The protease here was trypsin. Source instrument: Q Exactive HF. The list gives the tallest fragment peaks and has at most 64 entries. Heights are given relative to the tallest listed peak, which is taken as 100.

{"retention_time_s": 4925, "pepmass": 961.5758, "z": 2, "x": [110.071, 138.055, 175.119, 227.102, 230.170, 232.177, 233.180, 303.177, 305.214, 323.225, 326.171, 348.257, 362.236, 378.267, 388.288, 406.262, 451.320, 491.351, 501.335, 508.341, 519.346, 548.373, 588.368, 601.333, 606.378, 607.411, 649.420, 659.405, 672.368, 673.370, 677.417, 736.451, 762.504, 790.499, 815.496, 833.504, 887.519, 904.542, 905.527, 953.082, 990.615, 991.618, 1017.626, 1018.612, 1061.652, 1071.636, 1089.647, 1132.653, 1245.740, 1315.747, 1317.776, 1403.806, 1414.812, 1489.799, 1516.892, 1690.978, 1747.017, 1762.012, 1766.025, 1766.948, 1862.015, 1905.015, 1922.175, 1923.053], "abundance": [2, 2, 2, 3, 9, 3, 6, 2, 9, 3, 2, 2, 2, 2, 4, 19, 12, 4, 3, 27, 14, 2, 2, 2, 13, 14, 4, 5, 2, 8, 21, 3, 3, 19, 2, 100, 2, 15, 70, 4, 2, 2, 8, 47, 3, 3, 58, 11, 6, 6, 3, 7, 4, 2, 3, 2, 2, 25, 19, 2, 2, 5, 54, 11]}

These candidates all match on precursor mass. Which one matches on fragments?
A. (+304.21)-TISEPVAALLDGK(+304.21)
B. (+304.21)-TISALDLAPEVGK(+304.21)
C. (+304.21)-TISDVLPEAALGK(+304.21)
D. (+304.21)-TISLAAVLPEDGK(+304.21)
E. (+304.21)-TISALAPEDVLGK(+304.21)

(B)
Matched b and y ions by option: 10 for A, 21 for B, 8 for C, 10 for D and 12 for E.

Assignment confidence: 99%
Ion assignments: 451.320 is y1; 508.341 is y2; 607.411 is y3; 736.451 is y4; 833.504 is y5; 904.542 is y6; 1017.626 is y7; 1132.653 is y8; 1245.740 is y9; 1403.806 is y11; 1516.892 is y12; 406.262 is b1; 519.346 is b2; 606.378 is b3; 677.417 is b4; 790.499 is b5; 905.527 is b6; 1018.612 is b7; 1089.647 is b8; 1315.747 is b10; 1414.812 is b11; 815.496 is y5-H2O; 501.335 is b2-H2O; 588.368 is b3-H2O; 659.405 is b4-H2O; 887.519 is b6-H2O; 1071.636 is b8-H2O; 378.267 is a1; 491.351 is a2; 649.420 is a4; 762.504 is a5; 990.615 is a7; 1061.652 is a8; 227.102 is PE internal; 326.171 is PEV internal; 305.214 is tag ion; 991.618 is a7 iso1